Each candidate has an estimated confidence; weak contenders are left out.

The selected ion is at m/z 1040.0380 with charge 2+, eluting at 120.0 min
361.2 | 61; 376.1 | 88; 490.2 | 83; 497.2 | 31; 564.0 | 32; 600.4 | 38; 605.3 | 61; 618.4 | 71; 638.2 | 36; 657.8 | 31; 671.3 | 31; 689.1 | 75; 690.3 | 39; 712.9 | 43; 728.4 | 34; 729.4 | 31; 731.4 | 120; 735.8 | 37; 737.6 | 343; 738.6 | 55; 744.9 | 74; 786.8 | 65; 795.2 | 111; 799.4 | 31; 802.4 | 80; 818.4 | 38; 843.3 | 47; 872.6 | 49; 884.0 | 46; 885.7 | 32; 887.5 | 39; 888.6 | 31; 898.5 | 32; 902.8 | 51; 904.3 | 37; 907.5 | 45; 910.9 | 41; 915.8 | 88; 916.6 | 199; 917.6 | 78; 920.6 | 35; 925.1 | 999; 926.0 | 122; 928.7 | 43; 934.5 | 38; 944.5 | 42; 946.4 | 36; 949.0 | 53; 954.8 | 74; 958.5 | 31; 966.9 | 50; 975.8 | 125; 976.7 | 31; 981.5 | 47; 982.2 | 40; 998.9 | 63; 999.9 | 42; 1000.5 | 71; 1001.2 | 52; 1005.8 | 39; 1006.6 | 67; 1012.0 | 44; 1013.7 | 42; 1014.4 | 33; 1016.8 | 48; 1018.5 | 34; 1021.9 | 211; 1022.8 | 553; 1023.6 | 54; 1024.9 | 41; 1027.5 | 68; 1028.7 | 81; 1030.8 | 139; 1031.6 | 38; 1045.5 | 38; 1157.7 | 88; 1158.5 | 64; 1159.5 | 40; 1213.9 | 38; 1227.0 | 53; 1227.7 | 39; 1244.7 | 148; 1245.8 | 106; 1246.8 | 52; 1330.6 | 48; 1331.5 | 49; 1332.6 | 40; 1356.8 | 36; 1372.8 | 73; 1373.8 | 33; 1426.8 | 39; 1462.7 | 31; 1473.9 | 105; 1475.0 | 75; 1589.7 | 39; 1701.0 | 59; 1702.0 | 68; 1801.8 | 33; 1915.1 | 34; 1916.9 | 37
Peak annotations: 361.2: y3; 490.2: y4; 618.4: y5; 731.4: y6; 802.4: y7; 916.6: y8; 1157.7: y10; 1244.7: y11; 1372.8: y12; 1473.9: y13; 737.6: y13^2; 795.2: y14^2; 925.1: y16^2; 975.8: y17^2; 1589.7: b14; 600.4: y5-H2O; 898.5: y8-H2O; 1027.5: y9-NH3; 1227.7: y11-NH3; 818.4: b7-NH3; 904.3: b8-H2O; 1018.5: b9-NH3; 1330.6: b12-H2O; 1331.5: b12-NH3; 1030.8: prec-H2O^2; 917.6: y8 13C; 1158.5: y10 13C; 1245.8: y11 13C; 1332.6: b12-NH3 13C; 1373.8: y12 13C; 1475.0: y13 13C
Shortlist:
  ETPYDTQSLQNALKETLK [secure, 99%]
Theoretical neutral mass: 2078.0532 Da; Error: +4.0 ppm; Bond coverage: 13 of 17; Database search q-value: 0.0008; Precursor neutral mass: 2078.061 Da; Order taken from the database: P3-Y4, L9-Q10, T16-K18

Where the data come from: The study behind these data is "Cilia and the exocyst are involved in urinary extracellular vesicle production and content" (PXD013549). This one is from Canis lupus familiaris. Conditions of this sample: strain: MDCK; material: extracellular vesicles from conditioned medium; medium: MEM with 5% exosome-depleted FBS; extract: ultracentrifugation pellet, tryptic digest. The protease used was trypsin. Instrument | LTQ Orbitrap Elite. MS2 resolution: low (0.5 m/z tolerance).